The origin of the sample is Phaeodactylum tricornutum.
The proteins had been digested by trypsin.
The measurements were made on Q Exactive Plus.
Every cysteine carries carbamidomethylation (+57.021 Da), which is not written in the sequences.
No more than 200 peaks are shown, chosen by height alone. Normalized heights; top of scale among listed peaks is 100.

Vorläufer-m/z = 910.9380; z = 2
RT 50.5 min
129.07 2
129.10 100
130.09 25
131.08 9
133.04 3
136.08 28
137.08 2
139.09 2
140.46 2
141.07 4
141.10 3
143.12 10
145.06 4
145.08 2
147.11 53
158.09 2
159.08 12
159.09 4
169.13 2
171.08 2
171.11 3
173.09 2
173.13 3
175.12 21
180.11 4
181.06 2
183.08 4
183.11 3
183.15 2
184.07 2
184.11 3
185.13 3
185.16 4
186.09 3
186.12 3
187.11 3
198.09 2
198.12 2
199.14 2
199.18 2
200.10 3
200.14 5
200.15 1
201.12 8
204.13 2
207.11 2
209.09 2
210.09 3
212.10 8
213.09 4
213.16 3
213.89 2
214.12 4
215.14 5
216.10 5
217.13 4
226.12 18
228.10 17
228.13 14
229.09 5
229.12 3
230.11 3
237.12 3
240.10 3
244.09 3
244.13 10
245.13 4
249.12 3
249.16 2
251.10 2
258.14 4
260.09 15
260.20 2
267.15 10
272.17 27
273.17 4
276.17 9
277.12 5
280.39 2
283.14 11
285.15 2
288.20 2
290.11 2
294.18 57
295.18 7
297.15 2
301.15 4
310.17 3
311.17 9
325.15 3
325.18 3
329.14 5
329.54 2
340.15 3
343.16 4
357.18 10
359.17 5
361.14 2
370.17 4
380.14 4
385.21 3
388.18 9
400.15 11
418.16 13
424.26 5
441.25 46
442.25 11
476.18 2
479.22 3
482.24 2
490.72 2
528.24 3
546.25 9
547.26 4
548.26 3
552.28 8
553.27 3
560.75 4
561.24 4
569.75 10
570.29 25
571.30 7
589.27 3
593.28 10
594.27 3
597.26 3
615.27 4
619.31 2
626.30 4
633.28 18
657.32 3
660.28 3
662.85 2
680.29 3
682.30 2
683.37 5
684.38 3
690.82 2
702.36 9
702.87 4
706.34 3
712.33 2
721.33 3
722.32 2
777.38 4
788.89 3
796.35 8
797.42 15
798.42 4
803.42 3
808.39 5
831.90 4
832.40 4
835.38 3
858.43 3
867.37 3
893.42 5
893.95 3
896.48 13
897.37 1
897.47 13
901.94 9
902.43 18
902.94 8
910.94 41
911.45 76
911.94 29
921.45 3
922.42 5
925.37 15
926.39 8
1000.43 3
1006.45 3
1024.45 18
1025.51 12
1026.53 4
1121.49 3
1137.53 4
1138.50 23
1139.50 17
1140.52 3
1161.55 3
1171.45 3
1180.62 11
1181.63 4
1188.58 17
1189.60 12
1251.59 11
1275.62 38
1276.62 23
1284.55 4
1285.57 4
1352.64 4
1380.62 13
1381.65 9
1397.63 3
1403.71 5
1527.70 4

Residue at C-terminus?
Lysine (K)

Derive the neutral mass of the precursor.
That works out to 1819.861 Da: (m/z − 1.00728) × 2.

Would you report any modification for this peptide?
No modification to report.

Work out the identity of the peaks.
147.11 y1 +K, 294.18 y2 +F, 441.25 y3 +F, 570.29 y4 +E, 683.37 y5 +I, 797.42 y6 +N, 896.48 y7 +V, 1188.58 y9 +YE, 1275.62 y10 +S, 1403.71 y11 +K, 702.36 y11++, 831.90 y14++ +SGD, 159.08 b2 +GT, 418.16 b5 +SGD, 546.25 b6 +K, 633.28 b7 +S, 796.35 b8 +Y, 925.37 b9 +E, 1024.45 b10 +V, 1138.50 b11 +N, 569.75 b11++, 1251.59 b12 +I, 626.30 b12++, 1380.62 b13 +E, 690.82 b13++, 1527.70 b14 +F, 129.10 y1-H2O, 130.09 y1-NH3, 276.17 y2-H2O, 552.28 y4-H2O, 553.27 y4-NH3, 141.07 b2-H2O, 228.10 b3-H2O, 400.15 b5-H2O, 528.24 b6-H2O, 615.27 b7-H2O, 1006.45 b10-H2O, 560.75 b11-H2O++, 561.24 b11-NH3++, 682.30 b13-NH3++, 131.08 a2, 1352.64 a13, 901.94 parent-H2O++, 902.43 parent-NH3++, 145.06 internal SG, 186.12 internal VN-CO, 200.14 internal NI-CO, 201.12 internal EV-CO, 214.12 internal VN, 228.13 internal NI, 229.12 internal EV, 244.13 internal DK, 249.12 internal EF-CO, 251.10 internal SY, 260.09 internal SGD, 277.12 internal EF, 301.15 internal GDK, 325.15 internal EVN-H2O, 343.16 internal EVN, 357.18 internal NIE, 380.14 internal SYE, 388.18 internal SGDK, 136.08 imm Y, 137.08 imm Y isotope, 295.18 y2 isotope, 442.25 y3 isotope, 571.30 y4 isotope, 684.38 y5 isotope, 832.40 y14++ isotope, 902.94 parent-NH3++ isotope, 1139.50 b11 isotope, 1276.62 y10 isotope

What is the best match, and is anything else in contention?
GTSGDKSYEVNIEFFK [0.99]